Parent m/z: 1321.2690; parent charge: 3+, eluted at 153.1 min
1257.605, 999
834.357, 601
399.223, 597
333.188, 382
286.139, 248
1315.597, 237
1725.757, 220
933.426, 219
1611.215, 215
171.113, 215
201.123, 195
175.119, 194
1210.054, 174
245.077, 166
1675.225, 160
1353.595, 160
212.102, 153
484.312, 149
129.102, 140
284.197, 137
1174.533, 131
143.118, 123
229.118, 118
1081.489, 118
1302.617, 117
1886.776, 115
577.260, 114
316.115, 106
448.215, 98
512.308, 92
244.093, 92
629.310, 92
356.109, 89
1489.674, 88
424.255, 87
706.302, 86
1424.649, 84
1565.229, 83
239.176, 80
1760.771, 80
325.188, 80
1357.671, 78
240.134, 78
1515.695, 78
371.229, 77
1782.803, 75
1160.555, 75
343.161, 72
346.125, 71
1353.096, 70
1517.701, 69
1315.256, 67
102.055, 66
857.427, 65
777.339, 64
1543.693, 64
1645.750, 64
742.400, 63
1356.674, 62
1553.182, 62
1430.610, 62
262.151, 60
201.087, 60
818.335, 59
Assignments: y(1) +R at 175.119, y(2) +S at 262.151, y(3) +A at 333.188, y(4) +D at 448.215, y(5) +E at 577.260, y(6) +E at 706.302, y(7) +A at 777.339, y(8) +G at 834.357, y(9) +V at 933.426, y(11) +NL at 1160.555, y(12) +P at 1257.605, y(12)^2 at 629.310, y(13) +V at 1356.674, y(15) +EC(+57.02) at 1645.750, y(16) +D at 1760.771, y(20)^2 at 1081.489, y(22)^2 +SV at 1174.533, y(23)^2 +A at 1210.054, y(29)^2 at 1553.182, y(31)^2 +ED at 1675.225, y(32)^2 +T at 1725.757, b(2) +LG at 171.113, b(3) +L at 284.197, b(4) +D at 399.223, b(5) +I at 512.308, b(7) +TE at 742.400, b(8) +D at 857.427, b(13) at 1430.610, b(14) +I at 1543.693, b(25)^2 at 1353.096, b(17)-H2O at 1782.803, a(2) at 143.118, a(4) at 371.229, a(5) at 484.312, a(14) at 1515.695, p-H2O^3 at 1315.256, p-NH3^3 at 1315.597, int EA at 201.087, int LD-CO at 201.123, int PN at 212.102, int LD at 229.118, int ED at 245.077, int GLD at 286.139, int DEA at 316.115, int PNL at 325.188, int TED at 346.125, int VPNL at 424.255, immonium E at 102.055, b(25)^2 M+1 at 1353.595, y(13) M+1 at 1357.671
Top candidate: LGLDITEDEEDEAIASVSGEKDEC(+57.02)VPNLVGAEEDASR
Probability correct: 99%
Competing matches: -
Formula: C162H261N43O70S; Calculated mass: 3960.7906 Da; Precursor mass error: -1.4 ppm; Intensity explained: 85%; Bonds covered: 25 of 36; Taxon: Brugia malayi; Residues whose order the peaks leave open: L1-G2, E9-A13, S16-V17, S18-K21, E23-C24, N27-L28

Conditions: organism=Brugia malayi. Experimental condition: material: whole worms; time: adult male; treatment: PNGase F deglycosylation in 18O water; extract: total tryptic peptides (no enrichment). Cleaved with trypsin. Tandem mass spectra were obtained on Q Exactive.